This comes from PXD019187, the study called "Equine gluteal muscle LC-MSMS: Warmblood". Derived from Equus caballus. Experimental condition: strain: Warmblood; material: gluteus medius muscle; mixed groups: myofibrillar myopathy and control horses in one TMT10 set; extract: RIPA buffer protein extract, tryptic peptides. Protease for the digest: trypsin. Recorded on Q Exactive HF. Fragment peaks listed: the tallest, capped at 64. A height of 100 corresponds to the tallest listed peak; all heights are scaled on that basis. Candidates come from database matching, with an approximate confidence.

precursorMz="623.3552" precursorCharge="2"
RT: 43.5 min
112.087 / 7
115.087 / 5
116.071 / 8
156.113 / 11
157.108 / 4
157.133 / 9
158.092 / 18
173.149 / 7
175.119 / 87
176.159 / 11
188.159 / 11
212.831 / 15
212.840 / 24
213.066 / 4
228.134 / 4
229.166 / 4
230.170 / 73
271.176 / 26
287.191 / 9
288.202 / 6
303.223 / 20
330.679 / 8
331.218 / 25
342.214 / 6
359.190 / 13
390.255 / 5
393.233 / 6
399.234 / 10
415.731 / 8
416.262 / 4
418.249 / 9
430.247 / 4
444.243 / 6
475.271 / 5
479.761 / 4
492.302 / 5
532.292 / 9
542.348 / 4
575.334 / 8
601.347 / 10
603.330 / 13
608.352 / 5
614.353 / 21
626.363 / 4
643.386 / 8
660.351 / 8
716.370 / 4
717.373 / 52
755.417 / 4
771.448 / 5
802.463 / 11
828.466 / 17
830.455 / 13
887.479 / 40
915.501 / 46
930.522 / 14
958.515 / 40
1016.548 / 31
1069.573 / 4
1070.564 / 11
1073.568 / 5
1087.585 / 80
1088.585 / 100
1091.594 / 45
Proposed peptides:
* [+229.1629]-TSGGAGGLGALR	very strong, 99%
PTMs: a TMT 6/10/11-plex tag on the N-terminus; Chemical formula: C49[13C]4H93N16[15N]O17; Calculated mass: 1244.7040 Da; Precursor mass error: -6.5 ppm; Bond coverage: 11 of 11; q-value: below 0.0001
Ions assigned: 112.087 [R-NH3 immonium], 157.108 [y1-H2O], 158.092 [y1-NH3], 175.119 [y1], 228.134 [internal GGL], 230.170 [intact tag], 271.176 [y2-NH3], 288.202 [y2], 303.223 [a1], 331.218 [b1], 342.214 [y3-NH3], 390.255 [a2], 399.234 [y4-NH3], 416.262 [y4], 418.249 [b2], 475.271 [b3], 532.292 [b4], 575.334 [a5], 603.330 [b5], 614.353 [precursor-H2O²⁺], 626.363 [y7-NH3], 643.386 [y7], 660.351 [b6], 717.373 [b7], 771.448 [y9], 802.463 [a8], 828.466 [y10], 830.455 [b8], 887.479 [b9], 915.501 [y11], 930.522 [a10], 958.515 [b10]